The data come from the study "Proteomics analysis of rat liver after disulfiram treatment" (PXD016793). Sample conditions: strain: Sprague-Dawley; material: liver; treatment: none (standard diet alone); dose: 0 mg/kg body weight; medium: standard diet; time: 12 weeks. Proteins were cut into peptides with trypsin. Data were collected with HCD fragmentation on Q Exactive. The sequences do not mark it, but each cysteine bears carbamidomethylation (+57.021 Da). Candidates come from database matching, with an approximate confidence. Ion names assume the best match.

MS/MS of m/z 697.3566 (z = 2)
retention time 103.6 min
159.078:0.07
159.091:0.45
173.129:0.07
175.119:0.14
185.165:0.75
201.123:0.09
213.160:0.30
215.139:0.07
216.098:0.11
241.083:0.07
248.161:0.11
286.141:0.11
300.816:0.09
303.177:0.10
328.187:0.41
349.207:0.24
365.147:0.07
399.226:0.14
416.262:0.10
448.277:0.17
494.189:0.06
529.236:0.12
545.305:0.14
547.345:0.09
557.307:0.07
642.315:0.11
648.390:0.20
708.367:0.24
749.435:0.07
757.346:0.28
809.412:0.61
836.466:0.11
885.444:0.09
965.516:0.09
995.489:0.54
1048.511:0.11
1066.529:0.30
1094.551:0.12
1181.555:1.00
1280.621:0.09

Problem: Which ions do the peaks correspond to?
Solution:
  175.12 y(1)
  303.18 y(2)
  416.26 y(3)
  545.31 y(4)
  708.37 y(5)
  809.41 y(6)
  995.49 y(7)
  1066.53 y(8)
  1181.56 y(9)
  1280.62 y(10)
  213.16 b(2)
  328.19 b(3)
  399.23 b(4)
  1048.51 y(8)-18
  185.17 a(2)
  286.14 int VDA
  159.09 immonium W

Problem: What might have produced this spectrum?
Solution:
#1 LVDAWTYELQR - 99%
Likely interfering peptide: NREELDKYWSQQIEESTTVVTTK, charge 4, m/z 696.85; its peaks: y(2) 248.16, y(3) 349.21, y(4) 448.28, b(4) 529.24, y(5) 547.35, y(6) 648.39, y(7) 749.44, b(6) 757.35, b(7) 885.44, y(9) 965.52, y(10) 1094.55